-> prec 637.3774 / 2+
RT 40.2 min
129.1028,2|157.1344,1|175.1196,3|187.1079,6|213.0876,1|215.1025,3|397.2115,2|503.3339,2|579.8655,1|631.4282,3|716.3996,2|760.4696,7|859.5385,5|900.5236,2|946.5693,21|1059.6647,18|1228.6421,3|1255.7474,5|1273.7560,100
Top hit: DVISVEKTVKR, firm
PTMs: none
Calculated mass: 1272.7402 Da
Precursor error: +0.1 ppm
Share of listed intensity explained: 91%
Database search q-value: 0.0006
From protein: Integrin-linked kinase-associated serine/threonine phosphatase 2C (ILKAP, Q9H0C8)
Position in protein: 179-189
Neutral mass: 1272.740 Da
Stretches of unproven order: T8-K10
Ions assigned: y1 175.1196; a2 187.1079; b2 215.1025; b4-H2O 397.2115; y4 503.3339; y10++ 579.8655; y5 631.4282; y6 760.4696; y7 859.5385; y8 946.5693; y9 1059.6647; precursor 1273.7560

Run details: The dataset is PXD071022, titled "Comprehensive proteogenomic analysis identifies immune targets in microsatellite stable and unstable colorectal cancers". Derived from Homo sapiens. The sample: material: primary tumor tissue (colon); clinical group: colorectal adenocarcinoma; extract: HLA class I peptides (W6/32 immunoprecipitation). Undigested sample; no protease applied. MS used: Orbitrap Ascend.